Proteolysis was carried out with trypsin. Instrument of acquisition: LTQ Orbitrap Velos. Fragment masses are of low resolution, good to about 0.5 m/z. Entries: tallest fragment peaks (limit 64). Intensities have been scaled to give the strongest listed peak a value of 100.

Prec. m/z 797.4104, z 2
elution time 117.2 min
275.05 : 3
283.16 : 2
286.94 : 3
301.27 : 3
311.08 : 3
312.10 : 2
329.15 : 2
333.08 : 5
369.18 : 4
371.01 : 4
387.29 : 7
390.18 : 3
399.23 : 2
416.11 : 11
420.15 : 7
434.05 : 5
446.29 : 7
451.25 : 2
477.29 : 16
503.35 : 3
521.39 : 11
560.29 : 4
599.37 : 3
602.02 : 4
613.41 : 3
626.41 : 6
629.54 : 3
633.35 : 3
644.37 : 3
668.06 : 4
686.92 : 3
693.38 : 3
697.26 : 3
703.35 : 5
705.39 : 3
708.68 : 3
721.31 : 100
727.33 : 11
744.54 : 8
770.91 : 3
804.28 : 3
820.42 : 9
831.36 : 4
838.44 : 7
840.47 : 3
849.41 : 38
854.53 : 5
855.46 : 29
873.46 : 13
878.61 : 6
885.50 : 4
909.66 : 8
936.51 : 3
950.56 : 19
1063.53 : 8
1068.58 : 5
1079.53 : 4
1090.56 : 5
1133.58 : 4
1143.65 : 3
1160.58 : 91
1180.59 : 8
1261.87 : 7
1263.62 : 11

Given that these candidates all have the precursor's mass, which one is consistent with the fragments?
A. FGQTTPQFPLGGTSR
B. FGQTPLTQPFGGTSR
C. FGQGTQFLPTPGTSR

(B)
b and y ions matched in the spectrum: 7 for A, 12 for B and 4 for C.

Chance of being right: 99%
Peak annotations: y4 (420.15), y5 (477.29), y7 (721.31), y8 (849.41), y9 (950.56), y10 (1063.53), y11 (1160.58), b3 (333.08), b6 (644.37), b8 (873.46), y7-H2O (703.35), y8-H2O (831.36), y11-NH3 (1143.65), b4-H2O (416.11), b6-H2O (626.41), b7-H2O (727.33), b8-H2O (855.46)